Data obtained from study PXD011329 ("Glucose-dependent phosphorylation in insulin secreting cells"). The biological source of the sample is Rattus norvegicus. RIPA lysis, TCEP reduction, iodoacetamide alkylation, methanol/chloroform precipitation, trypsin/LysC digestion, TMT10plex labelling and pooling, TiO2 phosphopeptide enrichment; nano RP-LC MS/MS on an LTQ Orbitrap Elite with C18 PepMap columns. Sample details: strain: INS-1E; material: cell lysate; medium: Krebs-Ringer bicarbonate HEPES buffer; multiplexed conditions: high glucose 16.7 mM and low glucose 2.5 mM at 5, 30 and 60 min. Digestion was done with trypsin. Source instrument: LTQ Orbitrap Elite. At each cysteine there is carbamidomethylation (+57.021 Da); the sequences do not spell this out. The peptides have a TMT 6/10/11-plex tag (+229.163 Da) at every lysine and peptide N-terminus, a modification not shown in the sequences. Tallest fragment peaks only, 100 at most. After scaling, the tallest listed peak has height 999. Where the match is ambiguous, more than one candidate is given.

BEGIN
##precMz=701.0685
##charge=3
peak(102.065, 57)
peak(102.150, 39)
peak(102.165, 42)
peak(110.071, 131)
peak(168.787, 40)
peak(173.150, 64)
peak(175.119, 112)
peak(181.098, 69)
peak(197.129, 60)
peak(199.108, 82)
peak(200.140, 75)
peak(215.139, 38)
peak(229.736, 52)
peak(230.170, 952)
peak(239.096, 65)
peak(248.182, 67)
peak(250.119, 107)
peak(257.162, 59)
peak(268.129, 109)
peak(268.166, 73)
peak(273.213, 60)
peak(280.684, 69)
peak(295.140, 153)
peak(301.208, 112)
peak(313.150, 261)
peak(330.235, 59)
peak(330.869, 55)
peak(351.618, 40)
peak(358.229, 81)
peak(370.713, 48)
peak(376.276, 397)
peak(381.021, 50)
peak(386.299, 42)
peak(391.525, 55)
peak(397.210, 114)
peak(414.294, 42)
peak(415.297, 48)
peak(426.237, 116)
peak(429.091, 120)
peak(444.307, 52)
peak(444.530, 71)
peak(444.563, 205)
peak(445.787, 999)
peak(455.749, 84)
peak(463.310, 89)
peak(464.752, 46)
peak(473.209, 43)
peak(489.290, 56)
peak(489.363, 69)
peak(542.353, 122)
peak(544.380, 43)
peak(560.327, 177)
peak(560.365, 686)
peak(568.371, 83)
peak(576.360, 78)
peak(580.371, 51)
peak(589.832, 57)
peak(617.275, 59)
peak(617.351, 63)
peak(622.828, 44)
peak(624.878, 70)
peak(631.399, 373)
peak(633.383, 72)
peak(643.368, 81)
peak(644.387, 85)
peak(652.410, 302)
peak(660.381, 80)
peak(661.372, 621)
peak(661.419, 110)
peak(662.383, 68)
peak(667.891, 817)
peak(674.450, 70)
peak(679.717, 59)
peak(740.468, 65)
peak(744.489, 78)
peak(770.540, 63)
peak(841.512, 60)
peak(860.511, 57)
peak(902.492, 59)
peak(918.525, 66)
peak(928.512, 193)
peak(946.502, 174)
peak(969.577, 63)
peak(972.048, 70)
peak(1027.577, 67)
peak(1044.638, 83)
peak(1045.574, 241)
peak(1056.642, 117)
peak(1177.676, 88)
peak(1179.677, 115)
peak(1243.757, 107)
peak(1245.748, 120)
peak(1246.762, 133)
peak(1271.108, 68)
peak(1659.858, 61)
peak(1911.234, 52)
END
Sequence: STAATPSTVPTNIAPSK - firm
Modified residues: only the fixed ones; Calculated mass: 2100.1832 Da; Precursor mass error: +0.2 ppm; Backbone bonds with an ion: 10 of 16; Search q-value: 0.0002; Stretches of unproven order: S1-A3, P6-T8, P10-N12
Fragment assignments: 230.170 -> whole tag, 280.684 -> y3++, 295.140 -> internal PTN-H2O, 313.150 -> internal PTN, 376.276 -> y1, 426.237 -> internal PTNI, 463.310 -> y2, 489.290 -> b3, 542.353 -> y3-H2O, 560.327 -> b4, 560.365 -> y3, 631.399 -> y4, 633.383 -> a5, 643.368 -> b5-H2O, 661.372 -> b5, 744.489 -> y5, 841.512 -> y6-NH3, 928.512 -> b8-H2O, 946.502 -> b8, 1027.577 -> b9-H2O, 1045.574 -> b9, 1056.642 -> y8